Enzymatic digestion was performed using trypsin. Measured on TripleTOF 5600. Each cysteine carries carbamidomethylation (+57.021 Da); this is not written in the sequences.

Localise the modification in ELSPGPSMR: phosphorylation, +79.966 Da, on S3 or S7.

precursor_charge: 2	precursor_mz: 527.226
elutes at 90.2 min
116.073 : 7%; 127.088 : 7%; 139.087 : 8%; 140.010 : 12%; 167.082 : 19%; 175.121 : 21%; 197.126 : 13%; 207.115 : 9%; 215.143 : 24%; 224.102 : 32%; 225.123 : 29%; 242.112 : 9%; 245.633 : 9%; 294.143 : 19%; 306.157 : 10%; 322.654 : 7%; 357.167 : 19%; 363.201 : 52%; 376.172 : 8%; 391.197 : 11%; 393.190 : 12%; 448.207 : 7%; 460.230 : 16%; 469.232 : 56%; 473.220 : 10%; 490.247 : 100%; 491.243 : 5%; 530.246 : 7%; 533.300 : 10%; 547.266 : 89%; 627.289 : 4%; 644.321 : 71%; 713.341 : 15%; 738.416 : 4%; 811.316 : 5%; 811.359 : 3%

The site is S3, that is, ELS(ph)PGPSMR. y4 at 490.247, y5 at 547.266 and y6 at 644.321 can be matched with the modification on S3, but not with it on S7.

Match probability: 99%
Identified fragments: {"175.121": "y1", "306.157": "y2", "393.190": "y3", "490.247": "y4", "547.266": "y5", "644.321": "y6", "811.316": "y7", "376.172": "y3-NH3", "473.220": "y4-NH3", "530.246": "y5-NH3", "627.289": "y6-NH3", "713.341": "y7-H3PO4", "357.167": "y7-H3PO4++", "225.123": "b2-H2O", "215.143": "a2", "224.102": "int GPS-H2O", "242.112": "int GPS"}